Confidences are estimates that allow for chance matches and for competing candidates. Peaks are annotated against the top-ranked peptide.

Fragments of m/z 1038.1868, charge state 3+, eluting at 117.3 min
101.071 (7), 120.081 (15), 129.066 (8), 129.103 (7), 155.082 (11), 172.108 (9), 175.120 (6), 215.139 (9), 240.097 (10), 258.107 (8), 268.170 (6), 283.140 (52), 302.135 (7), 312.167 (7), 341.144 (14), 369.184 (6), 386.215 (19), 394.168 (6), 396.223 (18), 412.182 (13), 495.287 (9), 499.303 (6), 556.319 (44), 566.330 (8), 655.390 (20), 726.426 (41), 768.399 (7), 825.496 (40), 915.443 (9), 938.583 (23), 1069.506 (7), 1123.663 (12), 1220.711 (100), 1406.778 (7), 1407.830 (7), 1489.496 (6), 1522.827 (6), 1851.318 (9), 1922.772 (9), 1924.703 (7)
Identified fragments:
mz,ion
175.120,y1 +R
386.215,y4 +GPG
499.303,y5 +L
556.319,y6 +G
655.390,y7 +V
726.426,y8 +A
825.496,y9 +V
938.583,y10 +L
1123.663,y12 +GQ
1220.711,y13 +P
1406.778,y15 +GE
258.107,b2 +EQ
915.443,b8
312.167,y3-NH3
369.184,y4-NH3
240.097,b2-H2O
341.144,b3-H2O
412.182,b4-H2O
768.399,b7-H2O
1069.506,b10-H2O
155.082,internal-PG
215.139,internal-TI
283.140,internal-PGQ
302.135,internal-TAE
396.223,internal-PGQL
566.330,internal-PGQLVA
101.071,Imm-Q
120.081,Imm-F
Match: EQTAEKVEATIEDFDGEPGQLVAVGLGPGR (confidence 90%)
Modifications: none
Formula: C134H214N36O49
Precursor error: +0.8 ppm
Bond coverage: 13 of 29
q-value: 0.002

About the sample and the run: The sample derives from Haloferax volcanii. Sample details: material: cytoplasmic extract, nickel affinity eluate; extract: His6-tag co-affinity isolation, tryptic digest. Proteins were subjected to digestion with trypsin. Mass spectrometer LTQ Orbitrap Velos, fragmentation HCD.